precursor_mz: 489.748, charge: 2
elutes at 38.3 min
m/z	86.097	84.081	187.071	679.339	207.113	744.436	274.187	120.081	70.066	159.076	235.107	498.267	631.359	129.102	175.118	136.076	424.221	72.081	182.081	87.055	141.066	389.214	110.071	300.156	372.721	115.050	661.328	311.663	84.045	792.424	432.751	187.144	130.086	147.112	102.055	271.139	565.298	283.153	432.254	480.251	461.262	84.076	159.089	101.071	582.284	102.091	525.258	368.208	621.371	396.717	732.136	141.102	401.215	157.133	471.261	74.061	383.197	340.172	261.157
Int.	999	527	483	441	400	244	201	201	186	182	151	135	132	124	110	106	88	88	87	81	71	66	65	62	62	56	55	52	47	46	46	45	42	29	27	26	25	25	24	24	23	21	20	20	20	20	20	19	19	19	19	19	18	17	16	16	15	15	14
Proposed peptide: GELPGTK[GG]Y 99%
Mods: a diglycine remnant of ubiquitin on K7 | Molecular formula: C43H67N11O15 | Bonds covered: 6 of 7 | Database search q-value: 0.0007 | Protein match: Prolyl 4-hydroxylase subunit alpha-2 (P4ha2, Q60716) | Position in protein: 155-162 | Taxon: Mus musculus | Precursor neutral mass: 977.481 Da
Fragment matches: 182.081 = y1 | 424.221 = y2 | 525.258 = y3 | 582.284 = y4 | 679.339 = y5 | 340.172 = y5(2+) | 792.424 = y6 | 396.717 = y6(2+) | 187.071 = b2 | 300.156 = b3 | 661.328 = y5-18 | 159.076 = a2 | 401.215 = int. GTK[GG] | 498.267 = int. PGTK[GG] | 70.066 = P immonium | 74.061 = T immonium | 84.045 = E-18 immonium | 86.097 = L/I immonium | 102.055 = E immonium | 136.076 = Y immonium

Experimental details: The sample derives from Mus musculus. Experimental condition: material: macrophages; treatment: vehicle (PBS); extract: K-ε-GG ubiquitin remnant peptide enrichment. The peptides come from proteins digested with trypsin. Acquisition details: instrument Q Exactive, fragmentation HCD.